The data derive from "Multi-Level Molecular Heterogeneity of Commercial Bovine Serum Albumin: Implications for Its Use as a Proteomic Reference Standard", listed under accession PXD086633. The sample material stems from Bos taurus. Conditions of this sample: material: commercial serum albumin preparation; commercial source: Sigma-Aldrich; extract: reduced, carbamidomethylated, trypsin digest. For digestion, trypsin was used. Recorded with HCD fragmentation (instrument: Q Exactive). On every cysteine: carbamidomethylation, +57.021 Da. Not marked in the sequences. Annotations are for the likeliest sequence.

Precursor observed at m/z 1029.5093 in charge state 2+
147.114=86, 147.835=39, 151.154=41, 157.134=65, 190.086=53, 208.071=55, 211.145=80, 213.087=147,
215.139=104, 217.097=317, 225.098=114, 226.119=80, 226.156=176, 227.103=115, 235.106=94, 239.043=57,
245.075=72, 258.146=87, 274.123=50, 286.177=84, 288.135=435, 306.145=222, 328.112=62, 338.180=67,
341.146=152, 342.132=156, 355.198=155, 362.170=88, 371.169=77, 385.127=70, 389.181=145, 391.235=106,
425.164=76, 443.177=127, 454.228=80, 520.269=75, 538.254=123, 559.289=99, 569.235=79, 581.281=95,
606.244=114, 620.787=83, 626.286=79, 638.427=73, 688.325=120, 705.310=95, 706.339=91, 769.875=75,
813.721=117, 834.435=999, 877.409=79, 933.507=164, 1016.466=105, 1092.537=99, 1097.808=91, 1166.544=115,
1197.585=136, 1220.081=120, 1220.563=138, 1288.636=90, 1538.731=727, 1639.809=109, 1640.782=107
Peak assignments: y1 = 147.114, y4 = 538.254, y7 = 834.435, y8 = 933.507, y13 = 1538.731, y13++ = 769.875, y14 = 1639.809, b2 = 235.106, b3 = 306.145, b5 = 520.269, y2-H2O = 258.146, b2-H2O = 217.097, b3-H2O = 288.135, int(PD) = 213.087, int(LT) = 215.139, int(PK) = 226.156, int(DE) = 245.075, int(ALT) = 286.177, int(PDE) = 342.132, int(TPDE) = 443.177, int(PKAFD) = 559.289, int(PDETY) = 606.244, int(PDETYV) = 705.310
ID: FSALTPDETYVPKAFDEK
Match probability: 90%
PTMs: none | Molecular formula: C95H140N20O31 | Monoisotopic mass: 2056.9993 Da | Intensity explained: 56% | Cleavages seen: 8 of 17 | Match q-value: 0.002 | Cleavage: one end was not made by the enzyme